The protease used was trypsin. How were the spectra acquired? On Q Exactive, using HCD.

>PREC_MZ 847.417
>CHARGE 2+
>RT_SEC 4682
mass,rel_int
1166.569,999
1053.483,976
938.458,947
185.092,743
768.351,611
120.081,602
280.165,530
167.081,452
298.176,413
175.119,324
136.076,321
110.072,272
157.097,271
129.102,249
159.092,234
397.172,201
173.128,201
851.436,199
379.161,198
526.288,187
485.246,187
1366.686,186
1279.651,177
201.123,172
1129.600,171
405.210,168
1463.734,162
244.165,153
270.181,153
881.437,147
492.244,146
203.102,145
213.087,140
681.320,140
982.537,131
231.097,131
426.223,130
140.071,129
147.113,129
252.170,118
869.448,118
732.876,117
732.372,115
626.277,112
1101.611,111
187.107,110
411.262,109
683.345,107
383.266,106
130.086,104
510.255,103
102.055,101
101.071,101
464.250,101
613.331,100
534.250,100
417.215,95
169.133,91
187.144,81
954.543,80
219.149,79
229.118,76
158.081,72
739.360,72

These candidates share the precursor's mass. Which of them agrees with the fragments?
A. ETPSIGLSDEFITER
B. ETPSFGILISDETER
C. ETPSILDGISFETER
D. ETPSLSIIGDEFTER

ETPSILDGISFETER (C).

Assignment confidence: almost certain, 99%
Assigned peaks: 102.055: a1, 120.081: imm. F, 157.097: int PS-CO, 167.081: int PS-H2O, 173.128: int SI-CO, 175.119: y1, 185.092: int PS, 201.123: int SI, 203.102: a2, 213.087: b2-H2O, 229.118: int LD, 231.097: b2, 280.165: int PSI-H2O, 298.176: int PSI, 397.172: b4-H2O, 405.210: y3, 411.262: int PSIL, 510.255: b5-H2O, 526.288: int PSILD, 534.250: y4, 681.320: y5, 732.372: y13²⁺, 732.876: y13²⁺ isotope, 768.351: y6, 881.437: y7, 938.458: y8, 1053.483: y9, 1166.569: y10, 1279.651: y11, 1366.686: y12, 1463.734: y13